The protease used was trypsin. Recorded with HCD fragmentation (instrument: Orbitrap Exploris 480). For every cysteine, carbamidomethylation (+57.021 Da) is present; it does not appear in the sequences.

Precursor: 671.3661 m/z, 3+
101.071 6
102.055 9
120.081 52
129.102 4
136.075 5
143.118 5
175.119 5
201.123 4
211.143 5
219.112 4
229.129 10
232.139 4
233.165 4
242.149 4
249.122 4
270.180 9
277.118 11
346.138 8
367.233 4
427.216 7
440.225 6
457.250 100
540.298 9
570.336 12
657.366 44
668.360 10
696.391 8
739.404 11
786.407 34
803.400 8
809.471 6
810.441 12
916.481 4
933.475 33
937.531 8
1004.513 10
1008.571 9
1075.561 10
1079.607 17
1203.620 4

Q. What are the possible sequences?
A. VGIPLSEIQAAFESLPQGR - 0.99

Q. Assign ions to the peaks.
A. y1 at 175.12, y2 at 232.14, y4 at 457.25, y4++ at 229.13, y5 at 570.34, y6 at 657.37, y7 at 786.41, y8 at 933.48, y9 at 1004.51, b3 at 270.18, b4 at 367.23, b7 at 696.39, b8 at 809.47, b9 at 937.53, b10 at 1008.57, b11 at 1079.61, y4-NH3 at 440.23, a2 at 129.10, LS internal at 201.12, IP internal at 211.14, AF internal at 219.11, IQ internal at 242.15, FE-CO internal at 249.12, FE internal at 277.12, PLSE internal at 427.22, PLSEI internal at 540.30, PLSEIQ internal at 668.36, imm(Q) at 101.07, imm(E) at 102.06, imm(F) at 120.08

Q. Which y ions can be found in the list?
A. y1, y2, y4, y5, y6, y7, y8 and y9.